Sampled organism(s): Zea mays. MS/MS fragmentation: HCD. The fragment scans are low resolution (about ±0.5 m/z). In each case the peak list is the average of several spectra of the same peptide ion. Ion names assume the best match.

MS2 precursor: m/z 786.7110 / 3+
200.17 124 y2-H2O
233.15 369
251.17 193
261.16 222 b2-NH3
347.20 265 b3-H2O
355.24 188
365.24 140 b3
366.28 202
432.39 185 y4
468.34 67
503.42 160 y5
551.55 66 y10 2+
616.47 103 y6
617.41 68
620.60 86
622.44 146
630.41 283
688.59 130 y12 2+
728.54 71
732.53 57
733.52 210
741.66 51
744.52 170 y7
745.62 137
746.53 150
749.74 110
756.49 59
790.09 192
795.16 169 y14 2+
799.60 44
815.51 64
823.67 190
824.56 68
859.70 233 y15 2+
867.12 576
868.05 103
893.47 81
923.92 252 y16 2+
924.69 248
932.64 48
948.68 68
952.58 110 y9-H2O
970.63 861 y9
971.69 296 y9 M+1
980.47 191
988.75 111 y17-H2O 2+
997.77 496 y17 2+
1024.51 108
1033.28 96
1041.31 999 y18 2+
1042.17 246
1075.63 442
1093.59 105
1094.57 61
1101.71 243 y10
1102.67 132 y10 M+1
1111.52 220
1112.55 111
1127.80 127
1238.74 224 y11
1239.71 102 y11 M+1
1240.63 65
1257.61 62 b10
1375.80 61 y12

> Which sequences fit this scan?
NYSFEEVNHHMPEQLATIAK
Conf.: 99%